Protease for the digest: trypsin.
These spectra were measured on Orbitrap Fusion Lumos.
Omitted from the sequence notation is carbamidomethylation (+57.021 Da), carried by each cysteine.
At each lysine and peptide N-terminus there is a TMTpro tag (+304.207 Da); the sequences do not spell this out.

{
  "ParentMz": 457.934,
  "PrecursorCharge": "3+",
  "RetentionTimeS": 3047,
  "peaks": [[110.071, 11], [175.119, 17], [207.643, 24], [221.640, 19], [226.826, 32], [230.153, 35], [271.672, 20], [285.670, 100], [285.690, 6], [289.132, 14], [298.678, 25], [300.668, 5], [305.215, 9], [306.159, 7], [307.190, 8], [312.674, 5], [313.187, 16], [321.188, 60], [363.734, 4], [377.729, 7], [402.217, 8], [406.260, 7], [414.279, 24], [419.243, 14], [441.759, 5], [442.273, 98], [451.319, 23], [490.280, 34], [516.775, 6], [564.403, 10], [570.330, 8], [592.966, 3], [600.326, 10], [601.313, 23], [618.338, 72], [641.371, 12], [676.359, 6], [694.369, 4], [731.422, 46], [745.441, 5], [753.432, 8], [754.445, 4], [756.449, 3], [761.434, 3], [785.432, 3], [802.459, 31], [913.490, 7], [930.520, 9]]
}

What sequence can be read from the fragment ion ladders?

The neutral mass calculated from the precursor m/z 457.934 and charge 3+ is 1370.780 Da.

For the y series, read from the C-terminus and start from water plus a proton (19.018):
y1 175.119: +156.101 = R
y2 306.159: +131.040 = M
y3 419.243: +113.084 = L/I
y4 490.280: +71.037 = A
y5 618.338: +128.058 = Q
y6 731.422: +113.084 = L/I
y7 802.459: +71.037 = A
y8 930.520: +128.061 = Q
From the final y ion to the whole peptide (MH+): 441.27 = H with the terminal +304.21

b-ion ladder, read starting at the N-terminus, from a single proton (1.007):
b1 442.273: +441.266 = H with the terminal +304.21
b2 570.330: +128.057 = Q
b3 641.371: +71.041 = A
b4 754.445: +113.074 = L/I

Peptide: HQAIQALMR | calculated mass: 1370.778 Da. The masses do not tell L from I, so that choice is not read from the ladders.

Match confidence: secure
Assignments: 175.119 is y(1) +R; 306.159 is y(2) +M; 419.243 is y(3) +L; 490.280 is y(4) +A; 618.338 is y(5) +Q; 731.422 is y(6) +I; 802.459 is y(7) +A; 930.520 is y(8) +Q; 442.273 is b(1) +H; 221.640 is b(1)++; 570.330 is b(2) +Q; 285.670 is b(2)++; 641.371 is b(3) +A; 321.188 is b(3)++; 754.445 is b(4) +I; 377.729 is b(4)++; 441.759 is b(5)++ +Q; 289.132 is y(2)-NH3; 402.217 is y(3)-NH3; 601.313 is y(5)-NH3; 785.432 is y(7)-NH3; 913.490 is y(8)-NH3; 312.674 is b(3)-NH3++; 414.279 is a(1); 313.187 is int. QAI; 110.071 is immonium H; 305.215 is intact tag